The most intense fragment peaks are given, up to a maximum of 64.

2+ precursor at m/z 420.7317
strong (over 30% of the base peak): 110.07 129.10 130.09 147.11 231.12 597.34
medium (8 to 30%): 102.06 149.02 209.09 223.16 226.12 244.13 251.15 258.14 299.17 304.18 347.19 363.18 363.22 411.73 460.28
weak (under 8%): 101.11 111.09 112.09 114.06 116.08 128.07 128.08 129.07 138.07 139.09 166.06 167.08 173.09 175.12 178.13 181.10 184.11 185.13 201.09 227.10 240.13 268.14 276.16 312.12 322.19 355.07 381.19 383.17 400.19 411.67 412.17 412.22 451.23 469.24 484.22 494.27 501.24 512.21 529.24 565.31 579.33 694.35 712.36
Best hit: DKHLAEK (prob. 99%)
Monoisotopic mass: 839.4501 Da
Matched intensity: 73%
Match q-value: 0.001
Observed mass: 839.449 Da
Order not shown by the fragments: none
Fragment annotation:
- imm. K, 101.11
- imm. E, 102.06
- imm. H, 110.07
- y1-H2O, 129.10
- y1-NH3, 130.09
- y1, 147.11
- int. AE-CO, 173.09
- int. LA, 185.13
- int. AE, 201.09
- int. HL-CO, 223.16
- b2-H2O, 226.12
- b2-NH3, 227.10
- b2, 244.13
- int. HL, 251.15
- y2-H2O, 258.14
- y2, 276.16
- y5++, 299.17
- int. HLA, 322.19
- y3, 347.19
- b3-H2O, 363.18
- y6++, 363.22
- b3, 381.19
- precursor-H2O++, 411.73
- precursor-NH3++, 412.22
- int. HLAE, 451.23
- y4, 460.28
- b4, 494.27
- b5, 565.31
- y5-H2O, 579.33
- y5, 597.34
- b6, 694.35

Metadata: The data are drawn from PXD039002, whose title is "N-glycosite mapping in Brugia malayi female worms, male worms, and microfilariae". Organism(s): Brugia malayi. The sample: material: whole worms; time: adult male; treatment: PNGase F deglycosylation in 18O water; extract: total tryptic peptides (no enrichment). Digestion: trypsin. Spectra were acquired on Q Exactive.